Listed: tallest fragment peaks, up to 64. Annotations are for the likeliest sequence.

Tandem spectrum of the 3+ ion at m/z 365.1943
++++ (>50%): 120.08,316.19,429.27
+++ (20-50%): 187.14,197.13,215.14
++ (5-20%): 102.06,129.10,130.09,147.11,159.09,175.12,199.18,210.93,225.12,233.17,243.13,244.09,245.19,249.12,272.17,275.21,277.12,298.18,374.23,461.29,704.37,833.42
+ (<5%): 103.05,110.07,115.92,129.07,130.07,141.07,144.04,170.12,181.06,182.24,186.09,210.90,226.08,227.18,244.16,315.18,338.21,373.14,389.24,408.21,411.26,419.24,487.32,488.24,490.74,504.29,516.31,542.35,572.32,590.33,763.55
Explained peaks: immonium E = 102.06; immonium F = 120.08; y1-H2O+ = 129.10; y1-NH3+ = 130.09; y1+ = 147.11; immonium W = 159.09; a2+ = 233.17; y2+ = 275.21; internal ENE = 373.14; y6-H2O++ = 408.21; y3+ = 461.29; y4-H2O+ = 572.32; y4+ = 590.33; y5+ = 704.37; y6+ = 833.42
Match: LFENEWKK (0.99)
PTMs: none
Molecular formula: C52H76N12O14
Backbone bonds with an ion: 6 of 7
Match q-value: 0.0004
Species: Bacillus subtilis
Measured neutral mass: 1092.561 Da
Residues whose order the peaks leave open: L1-F2

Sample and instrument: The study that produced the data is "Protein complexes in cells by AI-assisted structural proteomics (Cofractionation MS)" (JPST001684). Source organism: Bacillus subtilis subsp. subtilis str. 168. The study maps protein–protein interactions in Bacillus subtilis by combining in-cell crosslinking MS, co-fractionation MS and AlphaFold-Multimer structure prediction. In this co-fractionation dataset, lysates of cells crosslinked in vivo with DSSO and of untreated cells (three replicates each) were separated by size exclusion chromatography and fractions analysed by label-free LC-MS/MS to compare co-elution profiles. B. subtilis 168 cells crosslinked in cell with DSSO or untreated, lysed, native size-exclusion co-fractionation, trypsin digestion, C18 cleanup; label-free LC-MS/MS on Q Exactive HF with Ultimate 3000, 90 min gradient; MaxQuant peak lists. Sample details: strain: 168. Proteins were proteolysed with trypsin.